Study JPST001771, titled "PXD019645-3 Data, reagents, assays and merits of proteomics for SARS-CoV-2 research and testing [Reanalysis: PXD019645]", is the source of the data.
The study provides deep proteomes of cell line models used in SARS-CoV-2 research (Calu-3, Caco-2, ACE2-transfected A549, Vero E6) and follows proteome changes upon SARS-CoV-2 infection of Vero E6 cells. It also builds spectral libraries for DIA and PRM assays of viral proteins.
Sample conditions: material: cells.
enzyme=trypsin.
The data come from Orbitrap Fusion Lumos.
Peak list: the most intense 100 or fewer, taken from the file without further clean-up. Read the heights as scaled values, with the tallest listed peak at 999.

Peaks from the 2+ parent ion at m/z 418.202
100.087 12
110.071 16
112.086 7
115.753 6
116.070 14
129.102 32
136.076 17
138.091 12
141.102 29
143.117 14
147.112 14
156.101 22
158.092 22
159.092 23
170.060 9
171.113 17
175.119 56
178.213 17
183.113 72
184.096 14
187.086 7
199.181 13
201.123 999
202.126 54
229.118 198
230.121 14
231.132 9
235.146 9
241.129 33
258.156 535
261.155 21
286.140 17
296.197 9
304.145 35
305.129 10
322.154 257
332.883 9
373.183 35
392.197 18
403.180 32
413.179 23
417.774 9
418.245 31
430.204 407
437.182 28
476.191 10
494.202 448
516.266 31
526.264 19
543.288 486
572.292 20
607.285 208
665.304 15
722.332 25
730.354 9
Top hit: DLIGDM[Oxidation]R (confidence 0.98)
Mods: oxidation on M6 | Theoretical neutral mass: 834.3906 Da | Matched intensity: 86% | Observed mass: 834.389 Da | Residues whose order the peaks leave open: D1-L2
Peak labels: imm R-NH3 at 112.086 | internal IG-CO at 143.117 | y1-NH3 at 158.092 | internal IG at 171.113 | y1 at 175.119 | a2 at 201.123 | a2 isotope at 202.126 | b2 at 229.118 | b2 isotope at 230.121 | y2-CH4SO at 258.156 | internal IGD at 286.140 | y5++ at 304.145 | y2-NH3 at 305.129 | y2 at 322.154 | y3-CH4SO at 373.183 | y4-CH4SO at 430.204 | y3 at 437.182 | y4-H2O at 476.191 | y4 at 494.202 | y5-CH4SO at 543.288 | y5 at 607.285